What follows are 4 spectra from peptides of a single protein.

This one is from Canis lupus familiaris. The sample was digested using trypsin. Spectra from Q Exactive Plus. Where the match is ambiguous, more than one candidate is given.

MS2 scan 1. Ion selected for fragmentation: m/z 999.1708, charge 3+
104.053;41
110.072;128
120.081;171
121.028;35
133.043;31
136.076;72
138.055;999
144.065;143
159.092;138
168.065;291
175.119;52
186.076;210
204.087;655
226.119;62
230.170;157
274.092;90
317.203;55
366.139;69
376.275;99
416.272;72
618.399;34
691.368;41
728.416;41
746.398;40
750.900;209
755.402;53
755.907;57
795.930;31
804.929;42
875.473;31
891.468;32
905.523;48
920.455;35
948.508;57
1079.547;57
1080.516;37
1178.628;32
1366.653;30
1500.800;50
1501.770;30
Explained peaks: immonium M at 104.053, immonium C(cam) at 133.043, immonium W at 159.092, tag ion at 230.170, b1+ at 317.203, y1+ at 376.275, y3+ at 618.399, b4+ at 691.368, y11++ at 750.900, b6+ at 891.468, y6+ at 905.523, b7+ at 948.508, b8+ at 1079.547, y8+ at 1178.628, b10+ at 1366.653, y11+ at 1500.800
Interpretation: (+229.16)-SITC(+57.02)ISGMWTEPPQC(+57.02)IATDELK(+229.16), confident

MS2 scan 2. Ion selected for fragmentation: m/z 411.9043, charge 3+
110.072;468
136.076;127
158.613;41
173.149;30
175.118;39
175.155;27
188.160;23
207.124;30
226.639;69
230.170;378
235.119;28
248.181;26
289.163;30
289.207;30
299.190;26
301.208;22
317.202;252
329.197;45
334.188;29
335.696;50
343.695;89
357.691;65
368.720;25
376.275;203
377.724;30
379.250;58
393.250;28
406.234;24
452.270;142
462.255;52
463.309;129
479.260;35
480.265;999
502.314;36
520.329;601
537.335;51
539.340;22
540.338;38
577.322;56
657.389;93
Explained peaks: immonium H at 110.072, immonium Y at 136.076, PH-CO internal at 207.124, tag ion at 230.170, PH internal at 235.119, a1+ at 289.207, b1+ at 317.202, y4++ at 329.197, b4++ at 357.691, y5-H2O++ at 368.720, y1+ at 376.275, y5++ at 377.724, a2+ at 452.270, b2-H2O+ at 462.255, y2+ at 463.309, b2+ at 480.265, y3-H2O+ at 502.314, y3+ at 520.329, b3+ at 577.322, y4+ at 657.389
Interpretation: (+229.16)-SYPHGSK(+229.16), confident

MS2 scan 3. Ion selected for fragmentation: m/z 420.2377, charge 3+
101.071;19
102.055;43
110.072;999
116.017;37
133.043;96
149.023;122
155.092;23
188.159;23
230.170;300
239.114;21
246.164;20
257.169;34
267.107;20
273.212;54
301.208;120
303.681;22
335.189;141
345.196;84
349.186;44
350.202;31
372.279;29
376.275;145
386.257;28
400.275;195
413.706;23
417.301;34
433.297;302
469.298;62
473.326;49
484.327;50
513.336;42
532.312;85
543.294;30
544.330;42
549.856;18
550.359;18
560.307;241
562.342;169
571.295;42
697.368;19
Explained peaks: immonium E at 102.055, immonium H at 110.072, immonium C(cam) at 133.043, tag ion at 230.170, HE-CO internal at 239.114, HE internal at 267.107, a1+ at 273.212, b1+ at 301.208, b4++ at 349.186, y4++ at 350.202, a2+ at 372.279, y1+ at 376.275, b2+ at 400.275, b5++ at 413.706, y2+ at 433.297, a3+ at 532.312, y3-H2O+ at 544.330, b3+ at 560.307, y3+ at 562.342, b4+ at 697.368
Interpretation: (+229.16)-AVC(+57.02)HEGK(+229.16), confident

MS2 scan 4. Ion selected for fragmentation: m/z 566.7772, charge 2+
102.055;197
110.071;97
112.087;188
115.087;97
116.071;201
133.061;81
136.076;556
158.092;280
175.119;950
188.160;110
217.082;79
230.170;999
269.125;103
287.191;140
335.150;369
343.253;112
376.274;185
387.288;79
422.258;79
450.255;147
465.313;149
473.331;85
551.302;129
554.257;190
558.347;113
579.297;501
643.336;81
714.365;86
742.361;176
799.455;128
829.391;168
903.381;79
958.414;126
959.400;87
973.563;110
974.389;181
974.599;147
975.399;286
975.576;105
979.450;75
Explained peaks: immonium E at 102.055, immonium R-NH3 at 112.087, immonium Y at 136.076, y1-NH3+ at 158.092, y1+ at 175.119, SE internal at 217.082, tag ion at 230.170, b1+ at 287.191, a2+ at 422.258, b2+ at 450.255, a3+ at 551.302, y4+ at 554.257, b3+ at 579.297, a4+ at 714.365, b4+ at 742.361, b5+ at 829.391
Interpretation: (+229.16)-GYEYSER, confident

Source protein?
Complement factor H (CFH, A0A8C0S2A6).

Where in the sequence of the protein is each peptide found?
GYEYSER (240-246), SITCISGMWTEPPQCIATDELK (727-748), SYPHGSK (894-900), AVCHEGK (1220-1226).

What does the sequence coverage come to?
They account for 43 of the protein's 1233 residues (3%).